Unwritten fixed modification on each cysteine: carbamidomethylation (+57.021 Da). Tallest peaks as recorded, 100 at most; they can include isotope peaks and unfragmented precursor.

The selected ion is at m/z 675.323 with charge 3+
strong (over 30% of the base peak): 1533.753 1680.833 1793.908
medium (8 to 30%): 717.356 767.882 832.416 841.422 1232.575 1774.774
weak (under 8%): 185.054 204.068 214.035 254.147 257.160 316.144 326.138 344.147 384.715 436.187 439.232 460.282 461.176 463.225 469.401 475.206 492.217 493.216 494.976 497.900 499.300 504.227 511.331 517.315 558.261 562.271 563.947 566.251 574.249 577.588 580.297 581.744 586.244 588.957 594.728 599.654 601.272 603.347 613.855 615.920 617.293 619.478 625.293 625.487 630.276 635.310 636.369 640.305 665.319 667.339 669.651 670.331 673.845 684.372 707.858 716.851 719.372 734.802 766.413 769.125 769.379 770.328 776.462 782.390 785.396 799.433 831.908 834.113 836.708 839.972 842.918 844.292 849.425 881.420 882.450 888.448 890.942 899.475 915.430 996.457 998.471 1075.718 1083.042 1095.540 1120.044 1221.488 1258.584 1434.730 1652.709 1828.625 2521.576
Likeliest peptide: DDIFTSIHVDDYSLEVR, 0.99
Modified residues: none | Matched intensity: 58% | Cleavages seen: 10 of 16 | Protein: DNA-directed RNA polymerase subunit beta (rpoB, A5FIJ3) | Position in protein: 790-806 | Order not shown by the fragments: S6-I7, S13-R17
Peak annotations: y2-NH3 (257.160), a3 (316.144), b3-H2O (326.138), b3 (344.147), TSIH internal (439.232), b5-H2O (574.249), y5 (603.347), precursor-NH3+++ (669.651), y12-H2O++ (707.858), y12++ (716.851), y6 (766.413), y14-H2O++ (831.908), y14-NH3++ (832.416), y7 (881.420), y15-H2O++ (888.448), y8 (996.457), y9 (1095.540), y10 (1232.575), b11 (1258.584), y13 (1533.753), y14 (1680.833), y15 (1793.908)

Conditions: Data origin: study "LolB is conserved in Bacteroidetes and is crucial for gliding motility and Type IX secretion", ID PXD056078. Organism(s): Flavobacterium johnsoniae. Digestion protease: trypsin. Acquisition instrument: timsTOF Pro.